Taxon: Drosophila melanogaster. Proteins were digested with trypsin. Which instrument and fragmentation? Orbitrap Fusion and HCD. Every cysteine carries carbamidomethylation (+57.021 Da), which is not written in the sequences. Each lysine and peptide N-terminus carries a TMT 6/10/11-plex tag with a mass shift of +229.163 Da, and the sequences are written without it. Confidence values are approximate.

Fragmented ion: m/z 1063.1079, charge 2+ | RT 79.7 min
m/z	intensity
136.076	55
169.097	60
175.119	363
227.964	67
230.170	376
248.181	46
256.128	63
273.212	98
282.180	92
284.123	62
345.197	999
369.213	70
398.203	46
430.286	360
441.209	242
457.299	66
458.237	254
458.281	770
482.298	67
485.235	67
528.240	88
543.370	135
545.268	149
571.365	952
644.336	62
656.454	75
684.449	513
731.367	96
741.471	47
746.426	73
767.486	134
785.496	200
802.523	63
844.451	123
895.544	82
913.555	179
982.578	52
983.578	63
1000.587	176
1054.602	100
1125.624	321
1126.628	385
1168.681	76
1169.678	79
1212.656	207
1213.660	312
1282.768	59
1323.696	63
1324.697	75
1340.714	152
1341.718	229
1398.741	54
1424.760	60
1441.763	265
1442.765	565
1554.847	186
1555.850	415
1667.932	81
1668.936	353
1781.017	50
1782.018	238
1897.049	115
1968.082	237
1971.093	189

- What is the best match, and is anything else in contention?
    DILLTQSPAILSVSPGER	99%

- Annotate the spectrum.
  169.097 internal-PA; 175.119 y1; 230.170 tag ion; 256.128 internal-SPA; 282.180 internal-PAI; 284.123 internal-PGE; 345.197 b1; 369.213 internal-SPAI; 430.286 a2; 441.209 y4-NH3; 458.237 y4; 458.281 b2; 482.298 internal-PAILS; 528.240 y5-NH3; 543.370 a3; 545.268 y5; 571.365 b3; 644.336 y6; 656.454 a4; 684.449 b4; 731.367 y7; 767.486 b5-H2O; 785.496 b5; 844.451 y8; 895.544 b6-H2O; 913.555 b6; 982.578 b7-H2O; 983.578 b7-H2O iso1; 1000.587 b7; 1054.602 precursor-NH3++; 1125.624 y11; 1126.628 y11 iso1; 1168.681 b9; 1169.678 b9 iso1; 1212.656 y12; 1323.696 y13-NH3; 1324.697 y13-NH3 iso1; 1340.714 y13; 1341.718 y13 iso1; 1441.763 y14; 1554.847 y15; 1667.932 y16; 1781.017 y17